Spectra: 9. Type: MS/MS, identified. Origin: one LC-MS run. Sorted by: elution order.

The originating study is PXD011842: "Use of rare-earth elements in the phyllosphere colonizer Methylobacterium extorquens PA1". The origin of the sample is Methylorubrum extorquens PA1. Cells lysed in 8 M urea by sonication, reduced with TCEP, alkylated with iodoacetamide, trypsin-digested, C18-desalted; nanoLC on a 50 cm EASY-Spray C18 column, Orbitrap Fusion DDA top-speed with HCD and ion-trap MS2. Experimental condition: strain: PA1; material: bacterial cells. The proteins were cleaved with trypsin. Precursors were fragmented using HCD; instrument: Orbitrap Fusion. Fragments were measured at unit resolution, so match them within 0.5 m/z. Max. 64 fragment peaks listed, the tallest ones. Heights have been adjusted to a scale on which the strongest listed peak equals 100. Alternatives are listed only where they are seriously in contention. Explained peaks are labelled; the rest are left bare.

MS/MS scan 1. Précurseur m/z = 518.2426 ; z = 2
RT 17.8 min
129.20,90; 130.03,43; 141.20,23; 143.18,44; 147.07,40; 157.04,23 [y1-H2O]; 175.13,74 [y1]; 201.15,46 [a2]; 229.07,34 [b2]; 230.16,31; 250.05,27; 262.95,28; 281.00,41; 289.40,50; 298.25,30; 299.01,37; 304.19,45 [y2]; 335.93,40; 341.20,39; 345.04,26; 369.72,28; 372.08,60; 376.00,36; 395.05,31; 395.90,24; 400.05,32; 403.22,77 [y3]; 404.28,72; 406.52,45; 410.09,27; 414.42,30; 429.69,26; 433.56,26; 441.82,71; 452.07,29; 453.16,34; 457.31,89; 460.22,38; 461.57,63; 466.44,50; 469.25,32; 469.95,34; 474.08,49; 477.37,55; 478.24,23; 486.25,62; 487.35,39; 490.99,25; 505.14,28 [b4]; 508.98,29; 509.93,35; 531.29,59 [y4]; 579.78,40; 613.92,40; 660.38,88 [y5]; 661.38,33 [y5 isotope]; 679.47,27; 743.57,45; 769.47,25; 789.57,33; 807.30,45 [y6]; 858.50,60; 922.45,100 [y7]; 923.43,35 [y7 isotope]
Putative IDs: {"IDM[Oxidation]EQVER": "99%"}
Modified residues: oxidation on M3
Matched intensity: 25%
Bond coverage: 7 of 7
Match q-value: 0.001

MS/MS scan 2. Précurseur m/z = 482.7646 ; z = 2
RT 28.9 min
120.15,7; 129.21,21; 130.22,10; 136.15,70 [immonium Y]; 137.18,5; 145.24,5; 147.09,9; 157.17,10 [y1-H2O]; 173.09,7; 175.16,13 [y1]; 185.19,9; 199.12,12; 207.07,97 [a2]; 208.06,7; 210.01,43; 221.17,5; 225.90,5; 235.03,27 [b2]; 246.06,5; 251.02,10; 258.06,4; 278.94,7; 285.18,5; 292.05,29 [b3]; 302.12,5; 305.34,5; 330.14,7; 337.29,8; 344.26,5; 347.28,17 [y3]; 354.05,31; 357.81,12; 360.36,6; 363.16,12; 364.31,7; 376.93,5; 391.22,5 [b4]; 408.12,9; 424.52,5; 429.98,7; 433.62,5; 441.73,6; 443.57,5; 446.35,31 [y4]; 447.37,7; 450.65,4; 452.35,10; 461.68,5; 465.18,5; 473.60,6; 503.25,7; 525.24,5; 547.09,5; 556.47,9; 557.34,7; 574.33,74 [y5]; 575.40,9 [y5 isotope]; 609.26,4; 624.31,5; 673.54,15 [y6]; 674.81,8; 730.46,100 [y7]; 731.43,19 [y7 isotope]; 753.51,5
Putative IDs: {"AYGVQVTAR": "99%"}
Modified residues: none
Matched intensity: 56%
Bond coverage: 6 of 8
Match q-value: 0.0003

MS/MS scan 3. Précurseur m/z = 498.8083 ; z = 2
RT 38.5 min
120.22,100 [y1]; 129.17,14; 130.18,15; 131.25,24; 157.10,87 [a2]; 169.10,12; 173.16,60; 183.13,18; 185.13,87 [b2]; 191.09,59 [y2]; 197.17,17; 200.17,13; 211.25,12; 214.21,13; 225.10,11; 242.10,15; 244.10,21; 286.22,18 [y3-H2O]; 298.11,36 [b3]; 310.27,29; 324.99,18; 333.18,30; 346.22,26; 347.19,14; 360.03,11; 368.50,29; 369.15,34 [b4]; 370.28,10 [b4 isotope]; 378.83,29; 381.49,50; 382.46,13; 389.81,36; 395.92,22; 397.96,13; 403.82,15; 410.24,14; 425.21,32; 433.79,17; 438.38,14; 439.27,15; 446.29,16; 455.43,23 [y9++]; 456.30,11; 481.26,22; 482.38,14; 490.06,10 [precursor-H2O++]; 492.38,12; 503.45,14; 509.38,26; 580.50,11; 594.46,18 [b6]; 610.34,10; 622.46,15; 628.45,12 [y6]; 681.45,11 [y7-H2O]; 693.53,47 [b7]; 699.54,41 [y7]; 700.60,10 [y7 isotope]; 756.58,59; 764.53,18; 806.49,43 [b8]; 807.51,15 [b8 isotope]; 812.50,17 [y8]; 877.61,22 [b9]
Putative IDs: {"SPIAKPVIAT": "99%"}
Modified residues: none
Matched intensity: 44%
Bond coverage: 8 of 9
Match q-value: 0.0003

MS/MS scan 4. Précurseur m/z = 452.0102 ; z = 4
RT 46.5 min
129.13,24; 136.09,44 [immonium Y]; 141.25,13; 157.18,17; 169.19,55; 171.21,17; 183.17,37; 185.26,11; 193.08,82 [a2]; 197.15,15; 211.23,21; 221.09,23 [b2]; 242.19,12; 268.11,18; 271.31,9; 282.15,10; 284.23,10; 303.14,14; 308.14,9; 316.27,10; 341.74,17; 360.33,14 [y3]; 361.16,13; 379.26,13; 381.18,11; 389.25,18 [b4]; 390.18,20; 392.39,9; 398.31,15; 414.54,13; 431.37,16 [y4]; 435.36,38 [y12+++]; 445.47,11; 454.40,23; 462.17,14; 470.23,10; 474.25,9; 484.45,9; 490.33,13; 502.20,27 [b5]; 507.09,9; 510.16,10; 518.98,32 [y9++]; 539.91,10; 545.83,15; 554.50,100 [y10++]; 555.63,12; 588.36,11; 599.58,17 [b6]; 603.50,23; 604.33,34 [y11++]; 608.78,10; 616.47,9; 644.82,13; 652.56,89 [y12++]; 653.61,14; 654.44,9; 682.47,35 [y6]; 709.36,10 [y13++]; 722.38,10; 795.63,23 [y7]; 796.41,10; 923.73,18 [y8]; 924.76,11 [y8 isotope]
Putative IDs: {"GYAPIPVAIQINHAGRK": "99%"}
Modified residues: none
Matched intensity: 49%
Bond coverage: 11 of 16
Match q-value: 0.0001

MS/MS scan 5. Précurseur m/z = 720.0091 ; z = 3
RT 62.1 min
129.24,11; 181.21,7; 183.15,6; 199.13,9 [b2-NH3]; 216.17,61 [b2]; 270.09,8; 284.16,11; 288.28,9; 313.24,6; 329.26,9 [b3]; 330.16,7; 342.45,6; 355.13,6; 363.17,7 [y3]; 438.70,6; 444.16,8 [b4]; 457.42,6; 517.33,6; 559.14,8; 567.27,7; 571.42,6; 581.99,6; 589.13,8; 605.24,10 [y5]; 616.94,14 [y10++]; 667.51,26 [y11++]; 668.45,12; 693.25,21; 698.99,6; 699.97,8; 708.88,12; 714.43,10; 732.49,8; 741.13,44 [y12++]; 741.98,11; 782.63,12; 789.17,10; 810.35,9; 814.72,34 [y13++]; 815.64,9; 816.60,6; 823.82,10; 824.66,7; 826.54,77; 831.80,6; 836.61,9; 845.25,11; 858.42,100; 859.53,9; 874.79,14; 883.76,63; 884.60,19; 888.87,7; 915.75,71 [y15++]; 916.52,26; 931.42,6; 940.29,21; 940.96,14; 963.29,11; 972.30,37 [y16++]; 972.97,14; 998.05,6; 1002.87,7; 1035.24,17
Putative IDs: {"TNLDSM[Oxidation]FTC[Carbamidomethyl]TRPLIEGMR": "99%"}
Modified residues: oxidation on M6 and carbamidomethylation on C9
Matched intensity: 32%
Bond coverage: 9 of 17
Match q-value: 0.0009

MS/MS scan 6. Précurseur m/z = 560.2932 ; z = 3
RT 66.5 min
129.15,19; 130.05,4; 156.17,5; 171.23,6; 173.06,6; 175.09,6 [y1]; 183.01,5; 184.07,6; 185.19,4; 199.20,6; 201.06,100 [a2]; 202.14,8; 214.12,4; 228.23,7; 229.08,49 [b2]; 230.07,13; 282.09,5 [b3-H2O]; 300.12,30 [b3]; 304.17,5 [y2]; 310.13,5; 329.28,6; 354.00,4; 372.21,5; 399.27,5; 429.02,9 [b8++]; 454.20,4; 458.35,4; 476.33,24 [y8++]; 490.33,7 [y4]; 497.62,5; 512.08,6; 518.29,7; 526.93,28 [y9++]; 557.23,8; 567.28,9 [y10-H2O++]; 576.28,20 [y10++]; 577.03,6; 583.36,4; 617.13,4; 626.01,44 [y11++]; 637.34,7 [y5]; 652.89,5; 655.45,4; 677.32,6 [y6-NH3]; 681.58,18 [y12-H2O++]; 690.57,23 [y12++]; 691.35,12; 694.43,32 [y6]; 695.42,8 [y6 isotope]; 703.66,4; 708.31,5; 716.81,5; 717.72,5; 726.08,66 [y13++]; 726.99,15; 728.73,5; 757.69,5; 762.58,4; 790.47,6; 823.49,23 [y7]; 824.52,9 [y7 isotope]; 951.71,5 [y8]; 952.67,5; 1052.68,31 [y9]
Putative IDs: {"DLAEVVTKEGFSVER": "99%"}
Modified residues: none
Matched intensity: 70%
Bond coverage: 12 of 14
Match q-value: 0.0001

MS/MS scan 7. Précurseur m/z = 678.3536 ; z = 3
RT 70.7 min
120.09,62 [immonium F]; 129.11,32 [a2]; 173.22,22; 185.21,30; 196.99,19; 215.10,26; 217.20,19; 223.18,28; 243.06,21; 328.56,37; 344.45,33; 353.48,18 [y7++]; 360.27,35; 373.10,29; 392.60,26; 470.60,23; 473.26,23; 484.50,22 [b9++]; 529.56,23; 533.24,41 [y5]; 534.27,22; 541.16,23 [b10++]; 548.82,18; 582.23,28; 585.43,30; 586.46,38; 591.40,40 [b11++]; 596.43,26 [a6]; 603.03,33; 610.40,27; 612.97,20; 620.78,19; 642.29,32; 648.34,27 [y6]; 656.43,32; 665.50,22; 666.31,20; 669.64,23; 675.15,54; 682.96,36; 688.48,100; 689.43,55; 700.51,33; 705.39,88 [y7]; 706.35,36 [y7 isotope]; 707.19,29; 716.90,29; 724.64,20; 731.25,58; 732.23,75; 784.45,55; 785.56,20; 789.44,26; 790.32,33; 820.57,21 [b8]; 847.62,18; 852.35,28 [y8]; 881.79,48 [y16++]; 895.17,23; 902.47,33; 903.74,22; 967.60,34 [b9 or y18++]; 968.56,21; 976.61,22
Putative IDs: {"VGDPVRPVFLTFGDGTEAR": "99%"}
Modified residues: none
Matched intensity: 26%
Bond coverage: 8 of 18
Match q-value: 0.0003

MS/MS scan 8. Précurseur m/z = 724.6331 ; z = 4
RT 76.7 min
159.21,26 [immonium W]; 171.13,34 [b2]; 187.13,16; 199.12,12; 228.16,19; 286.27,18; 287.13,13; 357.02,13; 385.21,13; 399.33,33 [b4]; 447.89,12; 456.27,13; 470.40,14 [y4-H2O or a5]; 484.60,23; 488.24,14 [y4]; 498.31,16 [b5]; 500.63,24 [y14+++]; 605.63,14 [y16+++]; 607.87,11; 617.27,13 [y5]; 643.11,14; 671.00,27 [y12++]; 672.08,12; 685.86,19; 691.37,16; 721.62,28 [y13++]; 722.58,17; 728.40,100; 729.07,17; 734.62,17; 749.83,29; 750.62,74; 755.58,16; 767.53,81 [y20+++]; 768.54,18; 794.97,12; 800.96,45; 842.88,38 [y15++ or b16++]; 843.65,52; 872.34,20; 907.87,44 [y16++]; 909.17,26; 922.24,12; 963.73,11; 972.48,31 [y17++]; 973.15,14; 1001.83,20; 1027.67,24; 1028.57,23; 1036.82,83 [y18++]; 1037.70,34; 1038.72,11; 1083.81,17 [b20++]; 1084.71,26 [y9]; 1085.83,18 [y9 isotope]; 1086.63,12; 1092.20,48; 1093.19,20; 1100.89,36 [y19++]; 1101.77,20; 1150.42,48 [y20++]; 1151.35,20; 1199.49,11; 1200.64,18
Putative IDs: {"LGLDVVVQEEEWGTGAKPEKIEEALR": "99%"}
Modified residues: none
Matched intensity: 41%
Bond coverage: 15 of 25
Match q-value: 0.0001

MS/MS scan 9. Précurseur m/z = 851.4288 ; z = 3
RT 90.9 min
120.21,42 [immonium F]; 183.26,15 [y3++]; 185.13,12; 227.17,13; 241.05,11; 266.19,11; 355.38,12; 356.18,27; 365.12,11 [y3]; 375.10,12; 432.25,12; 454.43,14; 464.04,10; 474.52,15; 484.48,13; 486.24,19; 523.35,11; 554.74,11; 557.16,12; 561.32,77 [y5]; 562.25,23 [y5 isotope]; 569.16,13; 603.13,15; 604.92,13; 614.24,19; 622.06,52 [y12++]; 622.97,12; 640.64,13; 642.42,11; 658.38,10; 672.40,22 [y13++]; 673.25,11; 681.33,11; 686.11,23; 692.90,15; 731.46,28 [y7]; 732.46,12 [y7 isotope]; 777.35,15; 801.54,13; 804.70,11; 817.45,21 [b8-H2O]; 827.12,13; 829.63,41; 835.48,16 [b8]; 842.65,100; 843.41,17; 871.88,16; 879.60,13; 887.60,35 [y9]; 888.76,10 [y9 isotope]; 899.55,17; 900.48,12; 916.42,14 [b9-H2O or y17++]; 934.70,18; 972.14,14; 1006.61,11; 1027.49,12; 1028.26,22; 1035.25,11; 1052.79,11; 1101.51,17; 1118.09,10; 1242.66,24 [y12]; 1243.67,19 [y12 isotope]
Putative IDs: {"NGSQSTFIVFQTPEEGVGIPVSMK": "90%"}
Modified residues: none
Matched intensity: 35%
Bond coverage: 7 of 23
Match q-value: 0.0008